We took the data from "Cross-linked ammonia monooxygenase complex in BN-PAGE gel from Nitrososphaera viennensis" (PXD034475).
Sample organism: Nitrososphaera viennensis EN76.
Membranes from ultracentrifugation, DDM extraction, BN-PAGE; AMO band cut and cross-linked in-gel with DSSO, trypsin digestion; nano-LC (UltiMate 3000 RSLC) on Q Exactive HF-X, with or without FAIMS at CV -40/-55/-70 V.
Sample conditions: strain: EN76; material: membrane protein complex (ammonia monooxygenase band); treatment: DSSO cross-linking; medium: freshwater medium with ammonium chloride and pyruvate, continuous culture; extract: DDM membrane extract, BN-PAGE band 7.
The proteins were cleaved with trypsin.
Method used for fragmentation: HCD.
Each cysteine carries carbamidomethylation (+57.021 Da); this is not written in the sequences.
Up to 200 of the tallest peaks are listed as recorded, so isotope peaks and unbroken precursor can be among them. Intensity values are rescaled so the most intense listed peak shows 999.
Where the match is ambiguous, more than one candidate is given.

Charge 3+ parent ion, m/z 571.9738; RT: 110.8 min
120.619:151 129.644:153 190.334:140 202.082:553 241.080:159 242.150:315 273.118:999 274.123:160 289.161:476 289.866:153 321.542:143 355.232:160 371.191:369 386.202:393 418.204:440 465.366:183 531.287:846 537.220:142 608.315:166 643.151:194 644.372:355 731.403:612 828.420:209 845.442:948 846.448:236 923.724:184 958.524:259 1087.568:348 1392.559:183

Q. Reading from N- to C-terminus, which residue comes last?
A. The residue is arginine (R).

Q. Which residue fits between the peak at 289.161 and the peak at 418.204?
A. A difference of 129.043 is observed; it matches glutamate (E), residue mass 129.043.

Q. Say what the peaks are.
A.
m/z 289.161: y2
m/z 418.204: y3
m/z 531.287: y4
m/z 644.372: y5
m/z 731.403: y6
m/z 845.442: y7
m/z 958.524: y8
m/z 1087.568: y9
m/z 608.315: y10^2+
m/z 202.082: b2
m/z 273.118: b3
m/z 386.202: b4
m/z 828.420: y7-NH3
m/z 242.150: internal LQ
m/z 355.232: internal ILQ
m/z 371.191: internal LQE
m/z 274.123: b3 isotope
m/z 846.448: y7 isotope

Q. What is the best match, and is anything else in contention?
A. SNAILQEINSLLENR
Conf.: confident, 99%
Next best: none close